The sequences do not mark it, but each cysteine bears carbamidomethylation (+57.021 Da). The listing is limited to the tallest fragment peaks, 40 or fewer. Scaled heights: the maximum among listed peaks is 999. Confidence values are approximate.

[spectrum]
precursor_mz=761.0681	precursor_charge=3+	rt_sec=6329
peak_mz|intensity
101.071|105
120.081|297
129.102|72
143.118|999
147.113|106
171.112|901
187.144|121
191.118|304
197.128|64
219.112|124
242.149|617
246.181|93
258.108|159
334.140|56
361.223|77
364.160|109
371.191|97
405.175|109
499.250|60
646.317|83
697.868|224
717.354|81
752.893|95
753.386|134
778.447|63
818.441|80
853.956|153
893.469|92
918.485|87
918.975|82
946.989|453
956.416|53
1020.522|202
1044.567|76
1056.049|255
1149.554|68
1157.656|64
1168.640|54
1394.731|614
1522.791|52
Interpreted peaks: 147.113 y1 | 246.181 y2 | 778.447 y7 | 893.469 y8 | 1168.640 y10 | 1394.731 y12 | 697.868 y12++ | 1522.791 y13 | 818.441 y14++ | 853.956 y15++ | 918.485 y16++ | 946.989 y17++ | 1020.522 y18++ | 1056.049 y19++ | 171.112 b2 | 242.149 b3 | 646.317 b7 | 129.102 y1-H2O | 752.893 y13-H2O++ | 753.386 y13-NH3++ | 143.118 a2 | 191.118 int AF-CO | 219.112 int AF | 258.108 int GEA | 334.140 int FGE | 371.191 int GEAL | 405.175 int AFGE | 101.071 Imm-Q | 120.081 Imm-F
Shortlist:
1. AVAFGEALQPEFKDYAAQVVK (prob. 99%)
Theoretical neutral mass: 2280.1790 Da; Measured neutral mass: 2280.182 Da; Order not fixed by the main ion series: A1-V2, P10-E11, F12-K13, Y15-V19

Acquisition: A ground-truth metaproteomics dataset built to benchmark statistical methods for differential protein abundance. Six microbes were grown in biological quadruplicate under one or two conditions (temperature, light, medium, or closely related strains) and their peptides were mixed at defined ratios into three background matrices (mouse feces, sterile corn root, gnotobiotic mouse feces), giving 13 mixes of different complexity in quadruplicate; pure cultures were also measured. The peptides result from digestion with trypsin. For these measurements the instrument was Orbitrap Exploris 480 and fragmentation was done by HCD.